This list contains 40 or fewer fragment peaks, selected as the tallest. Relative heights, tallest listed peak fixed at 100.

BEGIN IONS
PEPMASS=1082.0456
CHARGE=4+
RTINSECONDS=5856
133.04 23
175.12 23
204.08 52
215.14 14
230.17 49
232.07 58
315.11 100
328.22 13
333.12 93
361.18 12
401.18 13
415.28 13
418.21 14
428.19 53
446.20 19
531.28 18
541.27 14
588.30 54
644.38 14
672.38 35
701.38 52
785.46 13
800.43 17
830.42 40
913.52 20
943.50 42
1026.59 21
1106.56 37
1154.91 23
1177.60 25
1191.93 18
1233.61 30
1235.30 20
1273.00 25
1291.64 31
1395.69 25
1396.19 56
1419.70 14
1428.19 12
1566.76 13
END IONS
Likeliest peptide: C(cam)ATILLQGK(tmt)EQPLDEEM(ox)K(tmt)EAFQNAYLELGGLGER
Certainty: fairly high
Other contenders: n/a
Elemental formula: C183[13C]8H308N46[15N]2O61S2
Calculated monoisotopic mass: 4324.2125 Da
Error: -13.7 ppm
Share of listed intensity explained: 75%
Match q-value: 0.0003
Source protein: Sodium/potassium-transporting ATPase subunit alpha-3 (Atp1a3, Q6PIC6)
Location: 508-541
Taxon: Mus musculus
Neutral mass: 4324.153 Da
Peak annotations: 133.04 (a1), 175.12 (y1), 204.08 (a2), 215.14 (int(TI)), 230.17 (tag ion), 232.07 (b2), 315.11 (b3-H2O), 328.22 (int(TIL)), 333.12 (b3), 361.18 (y3), 415.28 (int(GK(tmt))), 418.21 (a4), 428.19 (b4-H2O), 446.20 (b4), 531.28 (y5), 541.27 (b5-H2O), 588.30 (y6), 672.38 (int(QGK(tmt)E)), 701.38 (y7), 830.42 (y8), 943.50 (y9), 1106.56 (y10), 1177.60 (y11), 1291.64 (y12), 1419.70 (y13), 1566.76 (y14)

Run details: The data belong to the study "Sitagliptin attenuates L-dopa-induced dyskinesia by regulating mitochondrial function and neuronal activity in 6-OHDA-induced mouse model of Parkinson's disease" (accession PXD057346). Organism: Mus musculus. For digestion, trypsin was used. Precursors were fragmented using HCD; instrument: Orbitrap Exploris 240.